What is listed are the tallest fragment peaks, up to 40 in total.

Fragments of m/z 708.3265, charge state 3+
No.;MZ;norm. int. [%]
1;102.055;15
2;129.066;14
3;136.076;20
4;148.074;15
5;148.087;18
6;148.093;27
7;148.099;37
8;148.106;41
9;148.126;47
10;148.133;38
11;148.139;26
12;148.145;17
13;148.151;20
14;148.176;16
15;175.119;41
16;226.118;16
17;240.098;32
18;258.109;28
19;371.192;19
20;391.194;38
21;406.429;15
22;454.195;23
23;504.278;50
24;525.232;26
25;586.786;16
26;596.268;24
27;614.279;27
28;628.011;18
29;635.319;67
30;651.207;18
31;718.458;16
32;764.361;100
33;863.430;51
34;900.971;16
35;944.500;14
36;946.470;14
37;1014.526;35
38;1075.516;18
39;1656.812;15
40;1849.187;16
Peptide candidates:
- EQVDAALGAEEM[+15.9949]VEMLTDR 90%
PTMs: oxidation on M12; Monoisotopic mass: 2121.9558 Da; Precursor error: +0.9 ppm; Explained intensity: 53%; Bonds covered: 8 of 18; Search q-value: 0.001; Protein match: Dynactin subunit 1 (DCTN1, Q14203); Residues: 428-446; Measured neutral mass: 2121.958 Da
Peak assignments:
102.055 a1
129.066 internal-GA
175.119 y1
240.098 b2-H2O
258.109 b2
371.192 internal-DAAL
391.194 y3
454.195 b4-H2O
504.278 y4
525.232 b5-H2O
596.268 b6-H2O
614.279 b6
635.319 y5
764.361 y6
863.430 y7
946.470 y8-CH4SO
1075.516 y9-CH4SO

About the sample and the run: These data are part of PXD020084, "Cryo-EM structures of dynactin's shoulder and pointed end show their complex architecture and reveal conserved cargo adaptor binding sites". Taxon: Homo sapiens. Digestion: trypsin. These spectra were measured on Orbitrap Fusion Lumos.